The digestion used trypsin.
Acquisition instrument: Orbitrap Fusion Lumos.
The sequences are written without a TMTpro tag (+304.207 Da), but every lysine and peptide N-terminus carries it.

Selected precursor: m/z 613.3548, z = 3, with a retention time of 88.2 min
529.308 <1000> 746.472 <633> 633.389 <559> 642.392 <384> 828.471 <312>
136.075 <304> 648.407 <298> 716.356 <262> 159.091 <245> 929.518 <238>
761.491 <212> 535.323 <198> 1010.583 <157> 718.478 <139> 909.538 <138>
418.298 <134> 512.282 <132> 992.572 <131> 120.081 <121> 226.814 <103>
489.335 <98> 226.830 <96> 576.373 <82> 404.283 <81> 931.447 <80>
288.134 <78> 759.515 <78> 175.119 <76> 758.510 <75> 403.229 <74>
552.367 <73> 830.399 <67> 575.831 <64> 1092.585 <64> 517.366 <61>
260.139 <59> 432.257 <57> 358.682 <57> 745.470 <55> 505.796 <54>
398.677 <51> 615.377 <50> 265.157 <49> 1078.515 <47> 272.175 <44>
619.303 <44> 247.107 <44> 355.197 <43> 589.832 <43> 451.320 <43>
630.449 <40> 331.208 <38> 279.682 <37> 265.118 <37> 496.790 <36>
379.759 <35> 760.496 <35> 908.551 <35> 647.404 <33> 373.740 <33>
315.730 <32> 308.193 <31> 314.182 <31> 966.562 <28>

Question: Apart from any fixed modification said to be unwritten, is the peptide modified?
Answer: No modifications to list.

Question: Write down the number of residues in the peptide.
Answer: 14 residues in total.

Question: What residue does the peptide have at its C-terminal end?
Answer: It is arginine (R).

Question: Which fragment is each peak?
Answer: y5 = 529.308, b5 = 746.472, b4 = 633.389, y6 = 642.392, y7 = 828.471, imm. Y = 136.075, imm. W = 159.091, y8 = 929.518, b7 = 1010.583, a5 = 718.478, b6 = 909.538, b1 = 418.298, y5-17 = 512.282, b7-18 = 992.572, b2 = 489.335, b3 = 576.373, internal-TW = 288.134, y1 = 175.119, y9 = 1092.585, internal-TW-28 = 260.139, y4 = 432.257, b4-18 = 615.377, y5^2 = 265.157, internal-YT-18 = 247.107, internal-PTGV = 355.197, y3 = 331.208, internal-YT = 265.118, y3-17 = 314.182

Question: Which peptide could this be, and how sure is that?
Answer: LASGLYTWLPTGVR
Reliability: very strong, 99%
Likely co-fragmented peptide: VMLLFTNPTDVER, 3+, precursor 613.67. Ions: y3 = 403.229, b2 = 535.323, y5 = 619.303, b3 = 648.407, y6 = 716.356, b4 = 761.491, y7 = 830.399, y8 = 931.447, y9 = 1078.515